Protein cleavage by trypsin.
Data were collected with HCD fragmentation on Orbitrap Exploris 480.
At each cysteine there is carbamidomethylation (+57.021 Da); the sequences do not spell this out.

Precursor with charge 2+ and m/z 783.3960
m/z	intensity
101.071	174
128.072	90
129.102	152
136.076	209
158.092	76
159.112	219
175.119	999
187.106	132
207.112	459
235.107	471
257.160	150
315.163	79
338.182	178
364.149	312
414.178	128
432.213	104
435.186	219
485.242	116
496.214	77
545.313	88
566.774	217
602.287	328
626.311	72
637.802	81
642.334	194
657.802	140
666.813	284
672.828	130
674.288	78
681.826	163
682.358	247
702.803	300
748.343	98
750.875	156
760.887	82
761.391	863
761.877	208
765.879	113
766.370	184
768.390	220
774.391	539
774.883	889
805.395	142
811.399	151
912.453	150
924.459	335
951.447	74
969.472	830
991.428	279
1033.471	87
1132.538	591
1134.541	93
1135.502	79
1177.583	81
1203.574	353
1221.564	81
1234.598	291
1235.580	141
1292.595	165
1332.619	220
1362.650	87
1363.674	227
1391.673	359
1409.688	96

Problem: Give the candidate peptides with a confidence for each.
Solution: SVQGNRYPMTSAVR
Reliability: confident
Alternative assignments: nothing close

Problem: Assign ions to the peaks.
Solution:
175.119	y_1
761.391	y_7
924.459	y_8
626.311	y_11^2
187.106	b_2
315.163	b_3
642.334	b_6
805.395	b_7
1033.471	b_9
1134.541	b_10
1221.564	b_11
1292.595	b_12
1391.673	b_13
158.092	y_1-NH3
257.160	y_2-NH3
1177.583	y_10-NH3
1234.598	y_11-NH3
1362.650	y_12-NH3
681.826	y_12-NH3^2
1203.574	b_11-H2O
602.287	b_11-H2O^2
637.802	b_12-H2O^2
159.112	a_2
1363.674	a_13
774.391	prec-H2O^2
774.883	prec-NH3^2
101.071	immonium Q
136.076	immonium Y
Likely co-fragmented peptide: AYEAYGTEHIQER (2+, m/z 783.86): b_2 235.107, b_3 364.149, b_4 435.186, y_5 682.358, y_6 811.399, y_7 912.453, y_8 969.472, y_9 1132.538, b_10 1135.502, y_11 1332.619